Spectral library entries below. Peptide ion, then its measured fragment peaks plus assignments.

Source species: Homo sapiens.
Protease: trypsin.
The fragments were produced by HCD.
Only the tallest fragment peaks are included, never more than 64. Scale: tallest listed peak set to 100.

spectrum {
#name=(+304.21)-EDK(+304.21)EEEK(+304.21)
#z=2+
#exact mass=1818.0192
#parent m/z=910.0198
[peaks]
• 179.17 4
• 184.22 3
• 184.33 4
• 230.17 16
• 232.18 8
• 233.18 14
• 305.22 12 "intact tag"
• 388.29 7
• 434.26 8 "b1"
• 451.32 18 "y1"
• 549.29 22 "b2"
• 580.37 10 "y2"
• 635.88 12 "y5(2+)"
• 684.86 4 "b6(2+)"
• 693.40 6 "y6(2+)"
• 693.87 4
• 709.41 11 "y3"
• 757.92 4
• 820.44 3 "y4-H2O"
• 821.44 3 "y4-H2O iso1"
• 838.45 8 "y4"
• 901.01 8 "precursor-H2O(2+)"
• 981.59 9 "b3"
• 1079.53 3
• 1108.63 3
• 1109.62 8
• 1110.63 20 "b4"
• 1115.62 4
• 1207.59 5
• 1208.58 5
• 1211.69 3
• 1224.64 4
• 1225.63 5
• 1239.68 11 "b5"
• 1270.75 16 "y5"
• 1340.72 5 "a6"
• 1354.68 4
• 1368.72 17 "b6"
• 1385.77 8 "y6"
• 1386.74 9
• 1425.72 4
• 1426.72 5
• 1433.73 3
• 1479.73 4
• 1494.77 3
• 1496.76 6
• 1498.75 6
• 1508.79 3
• 1514.82 9
• 1585.89 3
• 1586.86 9
• 1589.86 8
• 1638.91 3
• 1639.89 9
• 1640.88 15
• 1643.89 5
• 1644.89 6
• 1646.89 5
• 1656.91 38
• 1657.90 85
• 1658.89 100
• 1661.90 33
• 1662.90 41
• 1686.89 3
}
Certainty: 0.99